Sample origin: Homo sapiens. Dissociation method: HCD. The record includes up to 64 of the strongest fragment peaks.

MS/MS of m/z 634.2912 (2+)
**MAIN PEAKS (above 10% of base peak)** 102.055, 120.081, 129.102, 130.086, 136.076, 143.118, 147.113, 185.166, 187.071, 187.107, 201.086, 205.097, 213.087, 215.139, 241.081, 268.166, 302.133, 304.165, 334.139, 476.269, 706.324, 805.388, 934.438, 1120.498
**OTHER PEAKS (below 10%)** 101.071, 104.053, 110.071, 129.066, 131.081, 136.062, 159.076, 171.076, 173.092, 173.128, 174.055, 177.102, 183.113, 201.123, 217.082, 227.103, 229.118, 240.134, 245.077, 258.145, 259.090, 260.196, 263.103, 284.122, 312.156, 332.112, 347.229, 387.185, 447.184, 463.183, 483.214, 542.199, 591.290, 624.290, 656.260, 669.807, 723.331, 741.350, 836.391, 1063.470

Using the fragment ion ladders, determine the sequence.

Precursor m/z 634.2912 at 2+ works out to 1266.568 Da neutral mass.

For the y series, read from the C-terminus and start from water plus a proton (19.018):
y1 147.113: +128.095 = K
y2 260.196: +113.083 = L/I
y3 347.229: +87.033 = S
y4 476.269: +129.040 = E
y5 591.290: +115.021 = D
y6 706.324: +115.034 = D
y7 805.388: +99.064 = V
y8 934.438: +129.050 = E
y9 1063.470: +129.032 = E
y10 1120.498: +57.028 = G
End of the y ladder to MH+: 147.08 = F

b fragments, read from the N-terminus, starting with one proton (1.007):
b2 205.097: +204.090 = a gap that could be F + G
b3 334.139: +129.042 = E
b4 463.183: +129.044 = E

The matched peptide is FGEEVDDESLK, calculated mass 1266.562 Da. The masses do not tell L from I, so that choice is not read from the ladders.

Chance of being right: 99%
Explained peaks: y1 147.113, y2 260.196, y3 347.229, y4 476.269, y5 591.290, y6 706.324, y7 805.388, y8 934.438, y9 1063.470, y10 1120.498, b2 205.097, b3 334.139, b4 463.183, y1-H2O 129.102, y1-NH3 130.086, a2 177.102, internal GE-CO 159.076, internal SL-CO 173.128, internal SL-H2O 183.113, internal GE 187.071, internal SL 201.123, internal ES 217.082, internal EV 229.118, internal EE-H2O 241.081, internal DE 245.077, internal EE 259.090, imm(E) 102.055, imm(F) 120.081